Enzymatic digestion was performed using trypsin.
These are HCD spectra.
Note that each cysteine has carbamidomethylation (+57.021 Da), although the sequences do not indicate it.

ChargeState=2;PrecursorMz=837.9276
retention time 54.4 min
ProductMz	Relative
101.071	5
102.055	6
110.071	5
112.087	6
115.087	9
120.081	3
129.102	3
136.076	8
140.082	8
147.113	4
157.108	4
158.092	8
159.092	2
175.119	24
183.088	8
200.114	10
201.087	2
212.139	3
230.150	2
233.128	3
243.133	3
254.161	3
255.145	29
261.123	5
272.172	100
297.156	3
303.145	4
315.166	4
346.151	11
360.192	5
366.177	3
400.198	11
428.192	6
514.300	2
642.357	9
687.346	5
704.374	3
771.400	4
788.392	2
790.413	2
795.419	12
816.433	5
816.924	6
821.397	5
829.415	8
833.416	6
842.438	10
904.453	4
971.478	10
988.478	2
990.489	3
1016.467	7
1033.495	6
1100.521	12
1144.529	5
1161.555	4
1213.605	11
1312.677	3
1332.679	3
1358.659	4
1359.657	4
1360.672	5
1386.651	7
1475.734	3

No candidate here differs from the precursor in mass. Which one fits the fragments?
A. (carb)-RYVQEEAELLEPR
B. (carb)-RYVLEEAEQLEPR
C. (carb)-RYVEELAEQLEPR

Candidate B. How many b and y ions does each candidate match? 8 for A, 17 for B and 14 for C.

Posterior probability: 0.99
Annotated peaks: 101.07 -> imm Q, 102.06 -> imm E, 112.09 -> imm R-NH3, 136.08 -> imm Y, 157.11 -> y1-H2O, 158.09 -> y1-NH3, 175.12 -> y1, 200.11 -> b1, 201.09 -> int. EA, 243.13 -> int. LE, 254.16 -> y2-H2O, 255.15 -> y2-NH3, 272.17 -> y2, 346.15 -> b2-NH3, 514.30 -> y4, 642.36 -> y5, 687.35 -> b5-NH3, 704.37 -> b5, 771.40 -> y6, 829.42 -> prec-NH3++, 833.42 -> b6, 842.44 -> y7, 904.45 -> b7, 971.48 -> y8, 1016.47 -> b8-NH3, 1033.50 -> b8, 1100.52 -> y9, 1144.53 -> b9-NH3, 1161.56 -> b9, 1213.61 -> y10, 1312.68 -> y11, 1386.65 -> b11-NH3, 1475.73 -> y12